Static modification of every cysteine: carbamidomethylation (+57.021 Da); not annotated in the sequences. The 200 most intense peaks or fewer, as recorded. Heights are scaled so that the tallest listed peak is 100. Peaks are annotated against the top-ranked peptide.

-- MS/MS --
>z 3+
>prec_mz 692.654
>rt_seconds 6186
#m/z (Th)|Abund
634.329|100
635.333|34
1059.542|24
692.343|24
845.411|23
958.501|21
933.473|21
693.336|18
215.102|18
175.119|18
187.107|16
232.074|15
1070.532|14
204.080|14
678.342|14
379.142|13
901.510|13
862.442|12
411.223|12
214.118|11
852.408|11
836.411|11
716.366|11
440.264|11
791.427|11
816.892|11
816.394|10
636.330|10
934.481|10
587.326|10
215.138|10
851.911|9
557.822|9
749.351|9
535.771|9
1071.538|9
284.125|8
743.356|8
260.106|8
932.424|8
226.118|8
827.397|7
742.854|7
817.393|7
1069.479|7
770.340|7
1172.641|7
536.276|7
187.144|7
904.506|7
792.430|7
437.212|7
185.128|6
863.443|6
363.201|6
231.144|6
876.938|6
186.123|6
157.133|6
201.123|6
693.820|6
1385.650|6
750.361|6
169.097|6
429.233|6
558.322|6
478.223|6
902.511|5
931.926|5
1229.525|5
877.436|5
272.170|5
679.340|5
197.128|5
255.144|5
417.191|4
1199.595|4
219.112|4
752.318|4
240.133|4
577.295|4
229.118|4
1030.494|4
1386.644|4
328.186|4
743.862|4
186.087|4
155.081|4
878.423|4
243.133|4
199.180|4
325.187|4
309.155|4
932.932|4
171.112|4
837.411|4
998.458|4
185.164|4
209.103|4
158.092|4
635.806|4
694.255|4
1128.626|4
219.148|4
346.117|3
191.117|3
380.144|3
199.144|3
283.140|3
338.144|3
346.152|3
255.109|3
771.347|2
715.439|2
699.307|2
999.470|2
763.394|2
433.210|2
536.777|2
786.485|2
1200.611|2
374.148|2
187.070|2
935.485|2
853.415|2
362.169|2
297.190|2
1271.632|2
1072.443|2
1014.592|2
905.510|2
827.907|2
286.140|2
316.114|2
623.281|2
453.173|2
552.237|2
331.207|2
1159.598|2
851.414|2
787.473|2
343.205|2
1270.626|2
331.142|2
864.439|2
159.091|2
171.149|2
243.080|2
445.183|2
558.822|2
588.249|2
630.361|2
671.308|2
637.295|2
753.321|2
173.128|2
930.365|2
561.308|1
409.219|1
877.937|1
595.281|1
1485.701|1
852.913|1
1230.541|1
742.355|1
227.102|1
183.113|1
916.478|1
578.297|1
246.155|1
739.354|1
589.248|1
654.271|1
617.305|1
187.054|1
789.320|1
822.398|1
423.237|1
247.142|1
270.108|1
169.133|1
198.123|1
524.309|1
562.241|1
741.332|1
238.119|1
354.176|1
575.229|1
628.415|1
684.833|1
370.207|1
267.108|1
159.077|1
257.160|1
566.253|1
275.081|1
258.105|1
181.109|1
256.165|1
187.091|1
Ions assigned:
- 634.329: y5
- 635.333: y5+i
- 845.411: y7-NH3
- 933.473: y8
- 175.119: y1
- 1070.532: y9
- 379.142: internal CAF
- 862.442: y7
- 214.118: b3
- 852.408: y15²⁺+i
- 816.892: y14²⁺+i
- 816.394: y14²⁺
- 934.481: y8+i
- 851.911: y15²⁺
- 749.351: y6
- 535.771: y9²⁺
- 1071.538: y9+i
- 743.356: y13²⁺+i
- 932.424: y16²⁺+i
- 742.854: y13²⁺
- 817.393: y14²⁺+2i
- 770.340: b15²⁺
- 536.276: y9²⁺+i
- 437.212: internal HALD
- 863.443: y7+i
- 186.123: a3
- 1385.650: y12
- 750.361: y6+i
- 931.926: y16²⁺
- 417.191: a5
- 1199.595: y10
- 1386.644: y12+i
- 743.862: y13²⁺+2i
- 309.155: y5-NH3²⁺
- 932.932: y16²⁺+2i
- 158.092: y1-NH3
- 635.806: y11²⁺
- 380.144: internal CAF+i
- 338.144: internal AEH
- 346.152: a4
- 433.210: internal AFVD
- 536.777: y9²⁺+2i
- 374.148: b4
- 935.485: y8+2i
- 853.415: y15²⁺+3i
- 362.169: internal FVD
- 1271.632: y11+i
- 286.140: internal VDA
- 316.114: internal DAE
- 453.173: internal DAEH
- 1270.626: y11
- 864.439: y7+2i
- 445.183: b5
- 409.219: y3
- 852.913: y15²⁺+2i
- 246.155: y2
- 617.305: y5-NH3
First choice: GGVCAFVDAEHALDPQYAR
Conf.: highly likely, 90%
Formula: C90H134N26O29S
Share of listed intensity explained: 43%
Bond coverage: 16 of 18
Protein: Protein RecA (recA, Q5LRU0)
Protein's organism: Ruegeria pomeroyi
Order taken from the database: G1-V3
Likely also present: MQAEGANSPADVLLTVDTSR (3+, m/z 692.34): b2 260.106, b3 331.142, y3 363.201, y4 478.223, y5 577.295, y6 678.342, b8 789.320, y7 791.427, y8 904.506

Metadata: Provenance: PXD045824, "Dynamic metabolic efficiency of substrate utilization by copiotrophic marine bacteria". The study's record names Alteromonas macleodii and Ruegeria pomeroyi DSS-3. Experimental condition: strain: DSS-3; material: cells; medium: acetate. Protease for the digest: trypsin. Data were collected on Orbitrap Fusion.